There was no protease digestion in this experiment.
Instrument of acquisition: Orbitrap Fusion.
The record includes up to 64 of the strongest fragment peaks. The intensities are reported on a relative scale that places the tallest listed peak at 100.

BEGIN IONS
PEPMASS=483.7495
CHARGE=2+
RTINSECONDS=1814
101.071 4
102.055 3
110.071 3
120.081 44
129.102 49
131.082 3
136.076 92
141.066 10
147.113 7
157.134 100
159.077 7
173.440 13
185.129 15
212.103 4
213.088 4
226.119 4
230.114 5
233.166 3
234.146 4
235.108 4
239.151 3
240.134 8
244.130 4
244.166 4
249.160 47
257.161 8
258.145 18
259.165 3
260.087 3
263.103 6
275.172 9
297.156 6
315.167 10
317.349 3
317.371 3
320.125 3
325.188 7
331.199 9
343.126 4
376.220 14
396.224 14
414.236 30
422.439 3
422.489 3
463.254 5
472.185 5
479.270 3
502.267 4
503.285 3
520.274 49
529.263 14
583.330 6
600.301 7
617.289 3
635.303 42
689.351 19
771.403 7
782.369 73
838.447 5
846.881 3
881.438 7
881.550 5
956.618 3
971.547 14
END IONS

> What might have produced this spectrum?
AIFDGSTQK (very strong)

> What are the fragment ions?
y1 +K 147.113 | y2 +Q 275.172 | y3 +T 376.220 | y4 +S 463.254 | y5 +G 520.274 | y6 +D 635.303 | y7 +F 782.369 | b2 +AI 185.129 | y1-H2O 129.102 | y2-H2O 257.161 | y2-NH3 258.145 | y5-H2O 502.267 | y6-H2O 617.289 | a2 157.134 | int(TQ-H2O) 212.103 | int(TQ) 230.114 | int(FD-CO) 235.108 | int(DGS) 260.087 | int(FD) 263.103 | int(FDG) 320.125 | imm Q 101.071 | imm F 120.081